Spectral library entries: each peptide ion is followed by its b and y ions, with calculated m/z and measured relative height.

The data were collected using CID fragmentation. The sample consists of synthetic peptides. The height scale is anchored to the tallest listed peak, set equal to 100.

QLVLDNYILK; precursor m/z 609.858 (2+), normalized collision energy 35
* [242.150 15.1] b2
* [260.197 11.0] y2
* [341.218 17.3] b3
* [373.281 6.5] y3
* [383.211 0.1] y6(2+)
* [439.753 11.8] y7(2+)
* [454.302 3.3] b4
* [489.287 29.4] y8(2+)
* [536.344 9.2] y4
* [545.829 0.6] y9(2+)
* [569.329 4.6] b5
* [650.387 37.7] y5
* [683.372 0.7] b6
* [765.414 99.7] y6
* [846.436 0.7] b7
* [878.498 100.0] y7
* [959.520 1.6] b8
* [977.567 51.3] y8
* [1072.604 3.8] b9
* [1090.651 1.0] y9

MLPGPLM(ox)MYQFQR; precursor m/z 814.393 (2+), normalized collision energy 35
* [245.132 0.2] b2
* [303.178 0.1] y2
* [342.185 0.1] b3
* [399.206 0.2] b4
* [450.246 0.9] y3
* [496.259 0.1] b5
* [510.225 0.1] y7(2+)
* [578.305 0.6] y4
* [609.343 0.3] b6
* [615.294 1.0] y9(2+)
* [643.805 0.2] y10(2+)
* [692.331 100.0] y11(2+)
* [741.368 0.7] y5
* [748.873 1.6] y12(2+)
* [756.378 0.8] b7
* [872.408 0.8] y6
* [887.419 0.4] b8
* [1019.444 0.6] y7
* [1050.482 0.8] b9
* [1132.528 0.1] y8
* [1178.541 1.1] b10
* [1229.581 1.3] y9
* [1286.602 1.0] y10
* [1325.609 0.3] b11
* [1383.655 2.7] y11
* [1453.668 0.9] b12

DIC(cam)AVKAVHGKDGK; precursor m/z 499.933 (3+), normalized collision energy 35
* [147.113 1.0] y1
* [204.134 17.7] y2
* [224.132 0.3] y4(2+)
* [229.118 8.7] b2
* [252.642 0.7] y5(2+)
* [319.161 2.8] y3
* [321.172 4.3] y6(2+)
* [344.178 1.2] b6(2+)
* [370.706 3.2] y7(2+)
* [379.697 1.2] b7(2+)
* [389.149 7.5] b3
* [406.225 4.2] y8(2+)
* [429.231 2.6] b8(2+)
* [447.256 2.7] y4
* [460.186 5.7] b4
* [470.272 10.7] y9(2+)
* [504.278 2.5] y5
* [519.806 12.8] y10(2+)
* [526.271 2.1] b10(2+)
* [555.325 38.2] y11(2+)
* [559.254 5.3] b5
* [590.319 3.9] b11(2+)
* [635.340 79.5] y12(2+)
* [641.337 10.6] y6
* [647.832 100.0] b12(2+)
* [676.343 15.9] b13(2+)
* [687.349 3.4] b6
* [691.882 1.0] y13(2+)
* [740.405 2.0] y7
* [758.387 5.2] b7
* [811.442 2.7] y8
* [857.455 5.7] b8
* [939.537 0.5] y9
* [994.514 1.1] b9
* [1038.605 0.3] y10
* [1051.535 0.5] b10

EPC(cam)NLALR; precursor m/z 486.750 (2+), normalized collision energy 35
* [175.119 50.7] y1
* [227.103 0.5] b2
* [288.203 74.5] y2
* [359.240 100.0] y3
* [373.703 26.4] y6(2+)
* [387.133 0.4] b3
* [422.229 1.9] y7(2+)
* [472.324 17.2] y4
* [586.367 19.4] y5
* [614.260 0.4] b5
* [685.297 0.3] b6
* [746.398 2.9] y6
* [798.381 0.5] b7
* [843.451 0.3] y7

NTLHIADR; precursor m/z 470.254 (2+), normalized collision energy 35
* [175.119 19.0] y1
* [216.098 22.6] b2
* [290.146 5.7] y2
* [290.166 5.7] b5(2+)
* [306.167 21.8] y5(2+)
* [329.182 13.3] b3
* [361.183 30.4] y3
* [362.709 50.6] y6(2+)
* [383.198 0.4] b7(2+)
* [413.233 16.4] y7(2+)
* [466.241 0.4] b4
* [474.267 11.0] y4
* [579.325 20.3] b5
* [611.326 100.0] y5
* [650.362 3.2] b6
* [724.410 37.5] y6
* [765.389 20.7] b7
* [825.458 0.7] y7

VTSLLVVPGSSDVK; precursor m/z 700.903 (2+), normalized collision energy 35
* [201.123 0.5] b2
* [246.181 0.6] y2
* [288.155 0.4] b3
* [345.177 0.2] y7(2+)
* [361.208 0.5] y3
* [401.239 3.4] b4
* [444.245 0.1] y9(2+)
* [448.240 1.7] y4
* [514.324 22.6] b5
* [535.272 1.2] y5
* [592.294 7.9] y6
* [600.845 3.5] y12(2+)
* [613.392 48.6] b6
* [651.369 1.2] y13(2+)
* [689.346 100.0] y7
* [712.460 22.8] b7
* [788.415 69.7] y8
* [809.513 1.5] b8
* [866.535 1.4] b9
* [887.483 59.7] y9
* [953.567 1.5] b10
* [1000.567 17.7] y10
* [1040.599 0.7] b11
* [1113.651 1.4] y11
* [1155.626 1.3] b12
* [1200.683 3.2] y12
* [1254.694 2.7] b13

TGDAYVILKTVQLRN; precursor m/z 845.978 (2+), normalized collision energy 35
* [274.103 3.0] b3
* [289.162 3.4] y2
* [345.140 3.2] b4
* [402.246 6.5] y3
* [429.761 1.0] y7(2+)
* [481.271 1.3] b9(2+)
* [486.303 3.4] y8(2+)
* [508.204 9.6] b5
* [530.305 18.5] y4
* [542.846 4.4] y9(2+)
* [581.329 2.1] b11(2+)
* [592.380 9.5] y10(2+)
* [607.272 25.9] b6
* [629.373 29.3] y5
* [645.359 1.1] b12(2+)
* [673.911 15.7] y11(2+)
* [709.430 60.8] y12(2+)
* [720.356 22.5] b7
* [730.421 100.0] y6
* [766.943 10.0] y13(2+)
* [779.951 76.6] b14(2+)
* [795.454 4.4] y14(2+)
* [833.440 9.6] b8
* [858.516 61.7] y7
* [961.535 6.3] b9
* [971.600 75.7] y8
* [1062.583 15.8] b10
* [1084.684 73.1] y9
* [1161.651 3.1] b11
* [1183.752 27.7] y10
* [1289.710 3.9] b12
* [1346.815 3.5] y11
* [1402.794 3.1] b13
* [1417.853 0.3] y12

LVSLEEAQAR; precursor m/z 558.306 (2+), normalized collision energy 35
* [175.119 7.3] y1
* [213.160 19.6] b2
* [246.156 8.6] y2
* [300.192 6.4] b3
* [352.172 1.5] y6(2+)
* [374.215 10.9] y3
* [408.714 0.3] y7(2+)
* [413.276 2.9] b4
* [445.252 15.3] y4
* [452.230 14.5] y8(2+)
* [501.764 2.8] y9(2+)
* [542.318 11.6] b5
* [574.294 20.4] y5
* [671.361 6.6] b6
* [703.337 33.6] y6
* [742.398 7.3] b7
* [816.421 8.3] y7
* [870.457 7.6] b8
* [903.453 100.0] y8
* [941.494 13.3] b9
* [1002.521 0.8] y9

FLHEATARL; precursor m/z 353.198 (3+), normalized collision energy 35
* [132.102 1.8] y1
* [180.124 1.1] y3(2+)
* [199.613 1.2] b3(2+)
* [230.648 12.8] y4(2+)
* [261.160 6.9] b2
* [264.134 7.5] b4(2+)
* [266.166 1.7] y5(2+)
* [288.203 7.4] y2
* [299.653 24.4] b5(2+)
* [330.687 1.1] y6(2+)
* [359.240 31.6] y3
* [385.695 0.3] b7(2+)
* [398.219 13.7] b3
* [399.217 67.9] y7(2+)
* [455.759 100.0] y8(2+)
* [460.288 53.5] y4
* [463.746 6.2] b8(2+)
* [527.261 3.3] b4
* [531.325 8.5] y5
* [598.298 6.9] b5
* [660.367 5.7] y6
* [699.346 0.5] b6

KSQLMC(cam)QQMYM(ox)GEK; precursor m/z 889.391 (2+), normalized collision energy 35
* [276.155 1.2] y2
* [333.177 11.4] y3
* [344.193 2.0] b3
* [438.707 2.1] b7(2+)
* [451.691 2.2] y7(2+)
* [457.277 8.8] b4
* [480.212 16.9] y4
* [502.736 2.2] b8(2+)
* [568.256 8.1] b9(2+)
* [588.317 24.9] b5
* [595.736 1.2] y9(2+)
* [643.276 24.0] y5
* [717.798 3.1] y11(2+)
* [723.306 5.1] b11(2+)
* [748.348 10.4] b6
* [751.817 1.6] b12(2+)
* [774.316 33.9] y6
* [781.827 1.2] y12(2+)
* [816.338 6.2] b13(2+)
* [825.343 100.0] y13(2+)
* [876.407 11.2] b7
* [902.375 5.6] y7
* [1004.465 12.5] b8
* [1030.433 21.0] y8
* [1135.506 28.6] b9
* [1190.464 68.0] y9
* [1298.569 26.2] b10
* [1321.504 42.4] y10
* [1434.588 18.2] y11
* [1445.604 10.6] b11
* [1562.647 4.8] y12
* [1649.679 16.5] y13

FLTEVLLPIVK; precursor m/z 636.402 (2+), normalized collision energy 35
* [246.181 2.1] y2
* [261.160 12.5] b2
* [285.205 0.1] y5(2+)
* [341.747 0.1] y6(2+)
* [359.265 1.0] y3
* [362.207 6.4] b3
* [391.281 0.7] y7(2+)
* [456.318 100.0] y4
* [491.250 8.6] b4
* [506.326 19.3] y9(2+)
* [569.402 65.3] y5
* [590.318 31.1] b5
* [682.486 72.2] y6
* [703.403 35.4] b6
* [781.555 33.8] y7
* [816.487 51.3] b7
* [910.597 15.6] y8
* [913.539 1.1] b8
* [1011.645 46.6] y9
* [1026.623 2.2] b9
* [1124.729 0.5] y10
* [1125.692 11.4] b10

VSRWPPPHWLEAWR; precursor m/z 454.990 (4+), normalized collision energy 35
* [172.108 0.1] b3(2+)
* [175.119 1.4] y1
* [187.108 2.3] b2
* [216.621 1.6] y3(2+)
* [265.148 6.8] b4(2+)
* [281.143 0.2] y4(2+)
* [313.674 55.2] b5(2+)
* [319.840 1.0] b8(3+)
* [333.172 0.2] y7(3+)
* [337.685 0.3] y5(2+)
* [343.209 2.5] b3
* [361.198 5.6] y2
* [362.200 24.7] b6(2+)
* [365.523 0.8] y8(3+)
* [381.866 7.6] b9(3+)
* [397.873 1.2] y9(3+)
* [410.727 9.6] b7(2+)
* [419.561 2.3] b10(3+)
* [430.224 37.4] y10(3+)
* [430.724 37.4] y6(2+)
* [432.235 13.0] y3
* [462.575 2.4] b11(3+)
* [479.256 5.4] b8(2+)
* [486.254 2.1] b12(3+)
* [492.251 0.6] y11(3+)
* [499.254 11.2] y7(2+)
* [529.288 10.7] b4
* [544.284 18.0] y12(3+)
* [547.780 60.3] y8(2+)
* [548.281 60.3] b13(3+)
* [561.278 9.4] y4
* [572.296 5.2] b9(2+)
* [573.295 100.0] y13(3+)
* [596.307 56.6] y9(2+)
* [626.341 2.1] b5
* [628.838 8.6] b10(2+)
* [644.833 23.5] y10(2+)
* [674.362 2.6] y5
* [693.359 8.2] b11(2+)
* [723.394 0.1] b6
* [728.878 1.8] b12(2+)
* [737.873 0.3] y11(2+)
* [820.446 0.1] b7
* [859.439 0.1] y13(2+)
* [860.441 2.6] y6
* [957.505 0.1] b8
* [997.500 0.3] y7
* [1094.553 0.2] y8

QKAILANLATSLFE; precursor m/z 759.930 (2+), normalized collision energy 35
* [257.161 3.4] b2
* [295.129 100.0] y2
* [328.198 7.0] b3
* [370.227 2.6] b7(2+)
* [408.213 12.7] y3
* [441.282 23.3] b4
* [462.287 2.1] b9(2+)
* [495.245 26.8] y4
* [512.811 6.1] b10(2+)
* [554.366 27.2] b5
* [556.327 12.4] b11(2+)
* [596.293 61.1] y5
* [612.869 24.1] b12(2+)
* [625.403 29.6] b6
* [667.330 58.1] y6
* [686.403 88.2] b13(2+)
* [695.901 3.7] y13(2+)
* [739.446 21.4] b7
* [780.414 25.0] y7
* [852.530 63.3] b8
* [894.457 55.2] y8
* [923.567 52.0] b9
* [965.494 56.2] y9
* [1024.615 45.1] b10
* [1078.578 62.3] y10
* [1111.647 36.5] b11
* [1191.662 10.3] y11
* [1224.731 95.1] b12
* [1262.699 9.8] y12
* [1371.799 3.4] b13
* [1390.794 0.7] y13

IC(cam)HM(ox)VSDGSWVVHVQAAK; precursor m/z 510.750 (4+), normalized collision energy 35
* [147.113 0.5] y1
* [206.094 0.6] b3(2+)
* [209.126 0.5] y4(2+)
* [218.150 0.9] y2
* [218.462 0.9] y6(3+)
* [251.485 1.6] y7(3+)
* [258.661 1.4] y5(2+)
* [274.122 4.2] b2
* [279.612 4.5] b4(2+)
* [289.187 15.9] y3
* [327.190 9.3] y6(2+)
* [329.146 16.4] b5(2+)
* [346.535 2.7] y9(3+)
* [372.662 26.8] b6(2+)
* [375.545 0.9] y10(3+)
* [376.724 10.0] y7(2+)
* [411.181 9.5] b3
* [417.246 6.3] y4
* [430.175 17.2] b7(2+)
* [432.895 7.6] y12(3+)
* [461.905 6.3] y13(3+)
* [494.928 55.3] y14(3+)
* [502.202 57.0] b9(2+)
* [516.314 9.9] y5
* [519.298 14.9] y9(2+)
* [543.940 13.8] y15(3+)
* [558.216 7.9] b4
* [562.814 16.2] y10(2+)
* [584.605 8.6] b15(3+)
* [591.325 61.4] y11(2+)
* [595.242 4.8] b10(2+)
* [608.284 4.5] b16(3+)
* [642.970 80.9] y17(3+)
* [644.776 11.9] b11(2+)
* [648.838 97.8] y12(2+)
* [653.373 21.1] y6
* [657.285 24.3] b5
* [692.354 100.0] y13(2+)
* [694.310 6.5] b12(2+)
* [741.889 6.2] y14(2+)
* [744.317 3.4] b6
* [752.441 16.2] y7
* [812.374 1.2] b14(2+)
* [851.510 3.7] y8
* [859.344 2.1] b7
* [876.403 1.6] b15(2+)
* [883.936 0.8] y16(2+)
* [916.365 1.0] b8
* [1003.397 1.7] b9
* [1037.589 0.7] y9
* [1124.621 0.1] y10
* [1189.476 0.5] b10